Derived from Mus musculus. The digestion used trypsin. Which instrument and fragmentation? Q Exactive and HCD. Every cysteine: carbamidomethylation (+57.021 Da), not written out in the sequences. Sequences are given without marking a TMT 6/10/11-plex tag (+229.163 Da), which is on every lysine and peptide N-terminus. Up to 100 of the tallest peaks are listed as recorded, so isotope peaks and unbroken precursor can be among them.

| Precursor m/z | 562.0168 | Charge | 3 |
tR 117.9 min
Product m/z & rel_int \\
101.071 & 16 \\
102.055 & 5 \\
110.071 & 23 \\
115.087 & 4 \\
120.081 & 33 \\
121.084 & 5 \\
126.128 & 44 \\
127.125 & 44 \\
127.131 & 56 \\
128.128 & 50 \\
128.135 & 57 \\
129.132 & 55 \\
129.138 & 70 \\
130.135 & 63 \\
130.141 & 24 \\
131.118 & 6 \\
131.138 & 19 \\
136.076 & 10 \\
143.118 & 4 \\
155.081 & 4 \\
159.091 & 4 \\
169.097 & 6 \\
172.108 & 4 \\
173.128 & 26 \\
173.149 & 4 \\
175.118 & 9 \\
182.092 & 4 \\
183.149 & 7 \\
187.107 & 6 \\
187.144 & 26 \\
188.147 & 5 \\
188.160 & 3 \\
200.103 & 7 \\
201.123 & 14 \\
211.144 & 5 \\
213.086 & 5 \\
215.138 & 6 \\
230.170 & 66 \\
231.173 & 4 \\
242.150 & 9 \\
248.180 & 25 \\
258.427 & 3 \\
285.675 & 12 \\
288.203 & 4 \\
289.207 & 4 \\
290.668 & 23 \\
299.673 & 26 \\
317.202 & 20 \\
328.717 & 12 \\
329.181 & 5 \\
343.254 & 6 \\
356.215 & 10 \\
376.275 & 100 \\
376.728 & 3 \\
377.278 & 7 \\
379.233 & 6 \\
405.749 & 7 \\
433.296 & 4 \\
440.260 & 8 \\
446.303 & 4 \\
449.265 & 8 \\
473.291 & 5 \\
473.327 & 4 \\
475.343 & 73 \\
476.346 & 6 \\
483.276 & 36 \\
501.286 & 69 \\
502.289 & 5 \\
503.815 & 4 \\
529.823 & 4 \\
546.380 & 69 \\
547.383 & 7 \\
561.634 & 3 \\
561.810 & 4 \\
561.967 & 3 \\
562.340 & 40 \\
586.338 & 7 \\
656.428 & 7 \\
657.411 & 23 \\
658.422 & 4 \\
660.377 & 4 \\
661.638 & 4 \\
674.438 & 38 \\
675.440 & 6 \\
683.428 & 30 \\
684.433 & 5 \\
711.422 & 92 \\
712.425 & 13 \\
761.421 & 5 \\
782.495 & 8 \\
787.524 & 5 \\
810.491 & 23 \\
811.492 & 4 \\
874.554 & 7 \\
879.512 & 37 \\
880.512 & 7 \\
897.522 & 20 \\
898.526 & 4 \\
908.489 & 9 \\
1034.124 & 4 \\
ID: SPSPLVSLQAVK - 99%
Modifications: only the fixed ones; Share of listed intensity explained: 76%; Bond coverage: 9 of 11; Observed mass: 1683.029 Da
Fragment matches:
m/z 376.275: y1
m/z 475.343: y2
m/z 546.380: y3
m/z 674.438: y4
m/z 787.524: y5
m/z 874.554: y6
m/z 317.202: b1
m/z 501.286: b3
m/z 711.422: b5
m/z 810.491: b6
m/z 897.522: b7
m/z 656.428: y4-H2O
m/z 657.411: y4-NH3
m/z 483.276: b3-H2O
m/z 879.512: b7-H2O
m/z 473.291: a3
m/z 683.428: a5
m/z 782.495: a6
m/z 169.097: int(VS-H2O)
m/z 172.108: int(QA-CO)
m/z 173.128: int(SL-CO)
m/z 183.149: int(PL-CO)
m/z 187.107: int(VS)
m/z 200.103: int(QA)
m/z 201.123: int(SL)
m/z 211.144: int(PL)
m/z 242.150: int(LQ)
m/z 329.181: int(SLQ)
m/z 101.071: imm Q
m/z 230.170: cleaved tag
m/z 126.128: tag reporter
m/z 127.125: tag reporter
m/z 127.131: tag reporter
m/z 128.128: tag reporter
m/z 128.135: tag reporter
m/z 129.132: tag reporter
m/z 129.138: tag reporter
m/z 130.135: tag reporter
m/z 130.141: tag reporter
m/z 131.138: tag reporter
m/z 231.173: cleaved tag+i
m/z 377.278: y1+i
m/z 476.346: y2+i
m/z 502.289: b3+i
m/z 547.383: y3+i
m/z 675.440: y4+i
m/z 684.433: a5+i
m/z 712.425: b5+i
m/z 811.492: b6+i
m/z 880.512: b7-H2O+i
m/z 898.526: b7+i